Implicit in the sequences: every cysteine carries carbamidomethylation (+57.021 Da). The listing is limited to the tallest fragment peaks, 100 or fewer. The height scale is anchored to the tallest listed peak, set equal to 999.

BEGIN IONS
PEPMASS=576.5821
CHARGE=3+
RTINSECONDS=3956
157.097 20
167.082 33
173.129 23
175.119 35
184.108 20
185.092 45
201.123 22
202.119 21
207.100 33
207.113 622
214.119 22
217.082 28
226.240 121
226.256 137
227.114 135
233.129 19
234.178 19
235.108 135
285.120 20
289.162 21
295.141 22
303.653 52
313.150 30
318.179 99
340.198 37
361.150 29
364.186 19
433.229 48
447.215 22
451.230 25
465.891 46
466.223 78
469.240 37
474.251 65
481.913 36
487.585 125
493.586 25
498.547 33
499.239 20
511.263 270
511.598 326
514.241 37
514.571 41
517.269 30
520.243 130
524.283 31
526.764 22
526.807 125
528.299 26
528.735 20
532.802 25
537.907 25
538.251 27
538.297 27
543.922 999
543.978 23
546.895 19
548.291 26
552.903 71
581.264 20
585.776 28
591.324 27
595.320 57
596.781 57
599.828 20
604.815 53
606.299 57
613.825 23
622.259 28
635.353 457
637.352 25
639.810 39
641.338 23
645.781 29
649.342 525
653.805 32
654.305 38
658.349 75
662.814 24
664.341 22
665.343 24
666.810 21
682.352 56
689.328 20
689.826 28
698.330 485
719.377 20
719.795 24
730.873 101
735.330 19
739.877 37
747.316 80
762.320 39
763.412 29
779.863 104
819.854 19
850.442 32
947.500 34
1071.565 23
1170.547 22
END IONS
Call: AYGS[+79.9663]VRS[+79.9663]QLHELHA
Reliability: 99%
Modified residues: phosphorylation on S4 and phosphorylation on S7
Formula: C68H108N22O27P2
Theoretical neutral mass: 1726.7230 Da
Bond coverage: 8 of 13
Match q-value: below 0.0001
Order not fixed by the main ion series: G3-V5, R6-Q8, H13-A14
Marked peaks: parent-98^3+ at 543.922; a2 at 207.113; y12-98^2+ at 698.330; b2 at 235.108; y2 at 227.114; y13-98^2+ at 779.863; y12^2+ at 747.316; y13^3+ at 552.903; y5 at 606.299; y5^2+ at 303.653; y4 at 469.240; y3 at 340.198; y12^3+ at 498.547; b4-98 at 361.150; b11-98^2+ at 645.781; y9^2+ at 585.776; y4-18 at 451.230; y9 at 1170.547; b10-98^2+ at 581.264; y6 at 719.377

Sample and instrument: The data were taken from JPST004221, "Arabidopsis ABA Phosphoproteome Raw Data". The sample comes from Arabidopsis thaliana. Experimental condition: strain: Col-0; genotype: wild type; material: root; treatment: abscisic acid (ABA); dose: 50 µM; time: 0 min; extract: phosphopeptide enrichment (HAMMOC). Protein digestion was performed with trypsin. Measured on Q Exactive (HCD).